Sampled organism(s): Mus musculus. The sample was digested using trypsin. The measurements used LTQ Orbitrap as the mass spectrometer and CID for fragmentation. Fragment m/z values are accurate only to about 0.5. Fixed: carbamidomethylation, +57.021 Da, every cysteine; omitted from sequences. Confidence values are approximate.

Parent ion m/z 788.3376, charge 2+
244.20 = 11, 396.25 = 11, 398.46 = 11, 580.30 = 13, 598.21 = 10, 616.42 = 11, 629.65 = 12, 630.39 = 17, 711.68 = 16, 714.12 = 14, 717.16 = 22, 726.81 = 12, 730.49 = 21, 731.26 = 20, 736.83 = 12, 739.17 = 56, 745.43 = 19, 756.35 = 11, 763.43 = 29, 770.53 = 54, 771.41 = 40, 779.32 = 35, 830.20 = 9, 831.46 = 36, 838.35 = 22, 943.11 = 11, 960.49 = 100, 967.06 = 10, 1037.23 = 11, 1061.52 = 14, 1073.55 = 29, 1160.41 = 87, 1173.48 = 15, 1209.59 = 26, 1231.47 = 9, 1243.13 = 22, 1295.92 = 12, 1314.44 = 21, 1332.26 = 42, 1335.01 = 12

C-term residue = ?
Lysine, symbol K.

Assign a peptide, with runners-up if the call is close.
GDGDASIENSDAEAPK
P(correct): 99%
Not ruled out: none

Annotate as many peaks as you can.
y9 = 960.49 | y11 = 1160.41 | y8 = 831.46 | parent-H2O²⁺ = 779.32 | y10 = 1073.55 | y7 = 717.16 | b14-H2O = 1314.44 | b8 = 745.43 | y6 = 630.39 | b11 = 1061.52 | b7 or y12²⁺ = 616.42 | y2 = 244.20 | b7-H2O = 598.21 | y12 = 1231.47

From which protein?
Ribosome quality control complex subunit NEMF (Nemf, Q8CCP0), residues 422 to 437.

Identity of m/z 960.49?
At m/z 960.49: y9, corresponding to the last 9 residues (ENSDAEAPK), charge 1+.

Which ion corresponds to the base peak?
m/z 960.49 is assigned as y9, that is, the last 9 residues (ENSDAEAPK), charge 1+.